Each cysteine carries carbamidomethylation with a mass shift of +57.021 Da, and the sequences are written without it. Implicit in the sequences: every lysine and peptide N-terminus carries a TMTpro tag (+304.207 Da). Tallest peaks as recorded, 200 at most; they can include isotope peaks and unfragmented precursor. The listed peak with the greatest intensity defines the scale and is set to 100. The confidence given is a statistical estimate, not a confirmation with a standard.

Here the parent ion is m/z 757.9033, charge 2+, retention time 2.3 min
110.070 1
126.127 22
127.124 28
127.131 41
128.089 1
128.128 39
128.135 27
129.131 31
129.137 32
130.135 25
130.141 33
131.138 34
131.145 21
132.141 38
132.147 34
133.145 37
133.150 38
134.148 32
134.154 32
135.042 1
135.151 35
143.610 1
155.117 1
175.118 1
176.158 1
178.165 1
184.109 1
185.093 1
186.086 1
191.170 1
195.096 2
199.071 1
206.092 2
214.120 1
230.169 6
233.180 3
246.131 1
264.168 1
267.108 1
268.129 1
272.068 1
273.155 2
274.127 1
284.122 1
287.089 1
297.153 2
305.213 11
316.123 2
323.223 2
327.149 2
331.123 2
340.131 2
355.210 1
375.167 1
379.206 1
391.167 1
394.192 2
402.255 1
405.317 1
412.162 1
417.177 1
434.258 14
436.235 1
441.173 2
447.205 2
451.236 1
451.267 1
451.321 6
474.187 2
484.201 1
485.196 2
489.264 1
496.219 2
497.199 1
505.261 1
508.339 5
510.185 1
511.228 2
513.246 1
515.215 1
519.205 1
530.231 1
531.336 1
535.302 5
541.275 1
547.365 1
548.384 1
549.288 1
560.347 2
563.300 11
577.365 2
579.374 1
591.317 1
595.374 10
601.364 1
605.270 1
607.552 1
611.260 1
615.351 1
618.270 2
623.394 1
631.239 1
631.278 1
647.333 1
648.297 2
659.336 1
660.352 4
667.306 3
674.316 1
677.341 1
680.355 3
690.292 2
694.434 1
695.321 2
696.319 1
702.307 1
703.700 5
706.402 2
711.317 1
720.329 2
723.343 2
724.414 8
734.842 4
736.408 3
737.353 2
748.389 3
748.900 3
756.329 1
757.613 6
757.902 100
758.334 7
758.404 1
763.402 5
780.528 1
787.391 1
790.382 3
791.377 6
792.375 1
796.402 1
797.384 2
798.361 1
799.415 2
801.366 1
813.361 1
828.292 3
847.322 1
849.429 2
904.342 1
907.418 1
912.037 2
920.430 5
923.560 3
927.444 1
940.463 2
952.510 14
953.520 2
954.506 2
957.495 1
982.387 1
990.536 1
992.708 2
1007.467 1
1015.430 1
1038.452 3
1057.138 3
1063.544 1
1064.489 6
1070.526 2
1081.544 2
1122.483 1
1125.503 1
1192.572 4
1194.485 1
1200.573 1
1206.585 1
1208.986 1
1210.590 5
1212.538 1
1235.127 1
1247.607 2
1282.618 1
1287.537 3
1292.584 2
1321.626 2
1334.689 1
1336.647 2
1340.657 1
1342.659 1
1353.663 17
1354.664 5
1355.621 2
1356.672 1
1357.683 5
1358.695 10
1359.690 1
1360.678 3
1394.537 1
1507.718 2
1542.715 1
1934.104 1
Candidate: EEPMESGK [near certain, 99%]
PTMs: only the fixed ones
Molecular formula: C52[13C]14H109N11[15N]4O22S
Calculated monoisotopic mass: 1513.7943 Da
Bond coverage: 7 of 7
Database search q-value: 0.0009
Protein: Anoctamin-10 (ANO10, Q9NW15)
Protein positions: 649-656
Species: Homo sapiens
Neutral mass: 1513.792 Da
Order not shown by the fragments: none
Ion assignments:
126.127 → reporter ion
127.124 → reporter ion
127.131 → reporter ion
128.128 → reporter ion
128.135 → reporter ion
129.131 → reporter ion
129.137 → reporter ion
130.135 → reporter ion
130.141 → reporter ion
131.138 → reporter ion
131.145 → reporter ion
132.141 → reporter ion
132.147 → reporter ion
133.145 → reporter ion
133.150 → reporter ion
134.148 → reporter ion
134.154 → reporter ion
135.151 → reporter ion
305.213 → tag ion
434.258 → b1
451.321 → y1
508.339 → y2
535.302 → a2
541.275 → y7 2+
563.300 → b2
577.365 → y3-H2O
595.374 → y3
660.352 → b3
706.402 → y4-H2O
724.414 → y4
748.900 → p-H2O 2+
757.902 → p 2+
758.404 → p 2+ M+1
920.430 → b5
952.510 → y6
953.520 → y6 M+1
1007.467 → b6
1063.544 → y7-H2O
1064.489 → b7
1081.544 → y7

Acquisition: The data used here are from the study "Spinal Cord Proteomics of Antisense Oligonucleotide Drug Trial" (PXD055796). Source organism: Homo sapiens. Experimental condition: run type: fraction series; material: spinal cord tissue; extract: high-pH reversed-phase peptide fraction; fraction: 43. Proteins were proteolysed with trypsin. The peptide ions were fragmented by HCD; the mass spectrometer was Orbitrap Astral.